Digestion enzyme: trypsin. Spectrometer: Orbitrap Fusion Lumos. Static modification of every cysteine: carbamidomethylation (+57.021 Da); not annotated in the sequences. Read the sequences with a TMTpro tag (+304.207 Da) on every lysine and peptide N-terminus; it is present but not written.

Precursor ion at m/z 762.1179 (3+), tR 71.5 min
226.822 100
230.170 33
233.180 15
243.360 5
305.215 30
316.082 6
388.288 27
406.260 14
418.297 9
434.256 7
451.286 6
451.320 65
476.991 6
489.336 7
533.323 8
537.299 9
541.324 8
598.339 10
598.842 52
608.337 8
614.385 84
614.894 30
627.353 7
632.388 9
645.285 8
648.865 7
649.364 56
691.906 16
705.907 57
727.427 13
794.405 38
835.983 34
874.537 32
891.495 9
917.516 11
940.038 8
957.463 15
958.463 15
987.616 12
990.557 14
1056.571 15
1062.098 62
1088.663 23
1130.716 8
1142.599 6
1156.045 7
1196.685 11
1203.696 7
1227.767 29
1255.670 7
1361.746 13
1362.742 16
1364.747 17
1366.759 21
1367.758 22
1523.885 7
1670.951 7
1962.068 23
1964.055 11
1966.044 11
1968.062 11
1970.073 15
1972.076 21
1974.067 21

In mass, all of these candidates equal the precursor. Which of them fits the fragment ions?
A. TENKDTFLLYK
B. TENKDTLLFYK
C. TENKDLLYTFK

Candidate B. Ion types: b and y; matched: 14 for A, 17 for B and 9 for C.

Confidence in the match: very strong
Identified fragments: 305.22 is cleaved tag; 406.26 is b(1)+; 451.32 is y(1)+; 541.32 is b(4)++; 598.84 is b(5)++; 614.39 is y(2)+; 649.36 is b(6)++; 705.91 is b(7)++; 835.98 is b(9)++; 874.54 is y(4)+; 917.52 is b(10)++; 940.04 is y(10)++; 987.62 is y(5)+; 1088.66 is y(6)+; 1196.69 is b(5)+; 1203.70 is y(7)+; 1523.89 is b(8)+; 1670.95 is b(9)+